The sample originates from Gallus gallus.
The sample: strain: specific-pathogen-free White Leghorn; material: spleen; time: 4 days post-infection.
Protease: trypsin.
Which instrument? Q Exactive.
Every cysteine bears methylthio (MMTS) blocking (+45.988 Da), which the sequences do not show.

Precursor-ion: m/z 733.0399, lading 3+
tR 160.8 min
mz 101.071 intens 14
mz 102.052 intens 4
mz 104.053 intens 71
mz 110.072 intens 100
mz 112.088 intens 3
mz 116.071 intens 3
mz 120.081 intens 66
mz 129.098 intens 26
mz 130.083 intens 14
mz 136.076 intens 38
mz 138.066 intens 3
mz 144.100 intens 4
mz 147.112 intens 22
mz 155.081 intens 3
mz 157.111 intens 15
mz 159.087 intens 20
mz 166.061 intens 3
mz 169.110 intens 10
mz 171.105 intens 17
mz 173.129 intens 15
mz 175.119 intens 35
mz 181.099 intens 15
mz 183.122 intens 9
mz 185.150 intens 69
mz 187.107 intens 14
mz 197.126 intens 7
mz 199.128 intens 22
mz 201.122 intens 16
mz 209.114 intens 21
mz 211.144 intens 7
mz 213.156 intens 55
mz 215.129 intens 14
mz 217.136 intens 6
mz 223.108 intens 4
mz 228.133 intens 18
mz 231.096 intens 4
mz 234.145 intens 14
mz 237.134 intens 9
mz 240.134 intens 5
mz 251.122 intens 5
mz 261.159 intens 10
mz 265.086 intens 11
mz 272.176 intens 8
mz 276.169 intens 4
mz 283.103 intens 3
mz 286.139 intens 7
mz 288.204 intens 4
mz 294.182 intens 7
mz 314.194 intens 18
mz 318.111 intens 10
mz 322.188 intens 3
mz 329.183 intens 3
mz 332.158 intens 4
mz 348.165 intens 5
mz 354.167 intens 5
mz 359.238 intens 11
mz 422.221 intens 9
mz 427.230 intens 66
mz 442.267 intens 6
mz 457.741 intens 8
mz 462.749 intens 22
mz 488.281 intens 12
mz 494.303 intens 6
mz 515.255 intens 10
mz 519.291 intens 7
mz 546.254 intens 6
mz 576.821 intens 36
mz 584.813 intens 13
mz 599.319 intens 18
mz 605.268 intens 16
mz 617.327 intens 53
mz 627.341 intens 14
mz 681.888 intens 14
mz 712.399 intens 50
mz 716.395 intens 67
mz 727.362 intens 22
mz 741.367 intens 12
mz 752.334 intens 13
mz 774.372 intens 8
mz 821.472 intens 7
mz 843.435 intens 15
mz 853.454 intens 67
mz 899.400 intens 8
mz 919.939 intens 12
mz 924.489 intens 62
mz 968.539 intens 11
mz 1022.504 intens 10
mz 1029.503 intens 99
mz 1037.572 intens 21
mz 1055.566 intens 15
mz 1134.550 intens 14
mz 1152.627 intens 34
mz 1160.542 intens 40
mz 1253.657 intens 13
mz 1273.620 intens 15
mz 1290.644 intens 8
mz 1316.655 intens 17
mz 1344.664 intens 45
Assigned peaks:
y1 +R 175.119
y3 +IA 359.238
y4 +E 488.281
y5 +E 617.327
y6 +V 716.395
y7 +H 853.454
y7 2+ 427.230
y8 +A 924.489
y8 2+ 462.749
y9 +L 1037.572
y9 2+ 519.291
y10 2+ +M 584.813
b5 599.319
b6 +L 712.399
b7 +M 843.435
b7 2+ 422.221
b8 2+ +A 457.741
b9 +D 1029.503
b9 2+ 515.255
b10 +M 1160.542
b11 +L 1273.620
b12 +A 1344.664
b13 2+ +H 741.367
b16 2+ +VEE 919.939
parent-NH3 3+ 727.362
int(HV) 237.134
int(MAD) 318.111
int(LAH) 322.188
imm(M) 104.053
imm(H) 110.072
imm(R-NH3) 112.088
First choice: RLEEALMADMLAHVEEIAR, 99%
Theoretical neutral mass: 2196.1031 Da
Error: -2.4 ppm
Precursor neutral mass: 2196.098 Da
Order not shown by the fragments: R1-A5, I17-A18